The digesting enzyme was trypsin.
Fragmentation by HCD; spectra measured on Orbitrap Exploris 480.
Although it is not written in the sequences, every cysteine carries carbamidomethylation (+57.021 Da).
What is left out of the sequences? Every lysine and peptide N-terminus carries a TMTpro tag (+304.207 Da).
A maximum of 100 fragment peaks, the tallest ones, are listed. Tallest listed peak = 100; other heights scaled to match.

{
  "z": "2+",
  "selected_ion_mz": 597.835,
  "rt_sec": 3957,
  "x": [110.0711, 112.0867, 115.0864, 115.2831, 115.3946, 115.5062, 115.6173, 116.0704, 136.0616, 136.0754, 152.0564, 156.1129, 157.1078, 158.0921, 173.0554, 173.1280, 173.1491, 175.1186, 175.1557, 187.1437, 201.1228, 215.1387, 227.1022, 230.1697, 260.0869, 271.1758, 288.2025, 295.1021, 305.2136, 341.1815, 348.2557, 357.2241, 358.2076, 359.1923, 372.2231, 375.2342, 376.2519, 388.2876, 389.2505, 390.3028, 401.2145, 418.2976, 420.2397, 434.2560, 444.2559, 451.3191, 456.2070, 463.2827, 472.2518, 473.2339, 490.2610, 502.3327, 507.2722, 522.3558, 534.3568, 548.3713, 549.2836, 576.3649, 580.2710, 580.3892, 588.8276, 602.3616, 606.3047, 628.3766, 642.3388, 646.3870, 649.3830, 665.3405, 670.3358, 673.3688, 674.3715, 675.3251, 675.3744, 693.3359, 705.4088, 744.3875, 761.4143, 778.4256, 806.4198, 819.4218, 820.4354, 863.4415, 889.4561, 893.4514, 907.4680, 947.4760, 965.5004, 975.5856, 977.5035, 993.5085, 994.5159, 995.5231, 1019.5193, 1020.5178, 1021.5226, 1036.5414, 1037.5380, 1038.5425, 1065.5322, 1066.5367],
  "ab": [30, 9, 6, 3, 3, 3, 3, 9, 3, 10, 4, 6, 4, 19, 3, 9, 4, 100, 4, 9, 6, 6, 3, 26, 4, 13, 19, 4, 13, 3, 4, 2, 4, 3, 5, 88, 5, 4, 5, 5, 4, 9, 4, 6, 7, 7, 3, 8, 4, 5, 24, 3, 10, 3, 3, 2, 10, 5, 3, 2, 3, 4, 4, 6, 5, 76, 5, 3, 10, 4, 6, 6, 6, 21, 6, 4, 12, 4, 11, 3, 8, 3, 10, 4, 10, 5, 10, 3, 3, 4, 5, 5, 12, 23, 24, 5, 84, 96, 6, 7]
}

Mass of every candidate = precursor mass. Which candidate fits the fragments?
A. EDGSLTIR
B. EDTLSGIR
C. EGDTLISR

Option: A; peptide: EDGSLTIR. Looking at matched b and y ions, we get 12 for A, 7 for B and 6 for C.

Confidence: 99%
Fragment annotation:
- 175.1186: y1+
- 646.3870: y6+
- 693.3359: b4+
- 288.2025: y2+
- 158.0921: y1-NH3+
- 271.1758: y2-NH3+
- 305.2136: cleaved tag
- 761.4143: y7+
- 806.4198: b5+
- 907.4680: b6+
- 549.2836: b2+
- 889.4561: b6-H2O+
- 112.0867: imm R-NH3
- 675.3251: b4-H2O+
- 628.3766: y6-H2O+
- 434.2560: b1+
- 372.2231: y3-NH3+
- 389.2505: y3+
- 606.3047: b3+
- 157.1078: y1-H2O+
- 260.0869: DGS internal
- 778.4256: a5+
- 744.3875: y7-NH3+
- 502.3327: y4+
- 359.1923: GSLT internal
- 588.8276: p-H2O++
- 665.3405: a4+